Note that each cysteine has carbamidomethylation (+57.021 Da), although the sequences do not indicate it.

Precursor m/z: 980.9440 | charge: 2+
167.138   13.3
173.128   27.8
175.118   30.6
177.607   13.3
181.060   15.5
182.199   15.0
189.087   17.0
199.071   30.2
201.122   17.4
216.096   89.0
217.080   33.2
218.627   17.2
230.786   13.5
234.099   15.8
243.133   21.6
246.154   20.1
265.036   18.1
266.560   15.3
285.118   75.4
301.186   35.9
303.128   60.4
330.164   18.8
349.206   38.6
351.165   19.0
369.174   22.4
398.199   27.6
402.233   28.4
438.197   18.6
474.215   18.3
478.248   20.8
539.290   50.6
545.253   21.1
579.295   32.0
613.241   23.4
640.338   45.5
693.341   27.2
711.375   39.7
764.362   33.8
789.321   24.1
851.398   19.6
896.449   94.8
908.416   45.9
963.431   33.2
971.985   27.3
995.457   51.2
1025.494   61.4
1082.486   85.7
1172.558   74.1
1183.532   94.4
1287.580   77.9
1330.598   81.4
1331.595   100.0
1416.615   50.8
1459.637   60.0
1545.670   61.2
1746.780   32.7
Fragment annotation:
301.19: y3 +GPK
402.23: y4 +T
539.29: y5 +H
640.34: y6 +T
711.38: y7 +A
896.45: y9 +GQ
1025.49: y10 +E
1172.56: y11 +F
1287.58: y12 +D
1416.62: y13 +E
1545.67: y14 +E
216.10: b2 +SQ
303.13: b3 +S
545.25: b5 +LE
789.32: b7 +ED
199.07: b2-NH3
285.12: b3-H2O
398.20: b4-H2O
173.13: int. SL-CO
201.12: int. SL
243.13: int. LE
330.16: int. SLE
Hits: {"SQSLEEDFEGQATHTGPK": "near certain, 99%"}
Precursor error: -3.9 ppm | Cleavages seen: 13 of 17 | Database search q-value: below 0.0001 | Source protein: Phosducin (PDC, P20941) | Position in protein: 6-23 | Taxon: Homo sapiens | Stretches of unproven order: S1-Q2, G10-Q11, G16-K18
Probable co-eluting peptide: SENGLEFTSSGSANTETTK/2 at m/z 980.44, with b2 217.08, y3 349.21, y4 478.25, y5 579.30, y6 693.34, y8 851.40, y10 995.46, y11 1082.49, y12 1183.53, y13 1330.60, y14 1459.64

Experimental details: The analysed material came from Homo sapiens. Experimental condition: material: retinal pigment epithelium, organelle-enriched fraction; clinical group: early AMD (Minnesota Grading System stage 2). Enzyme: trypsin. Analysis was carried out on Orbitrap Fusion Lumos.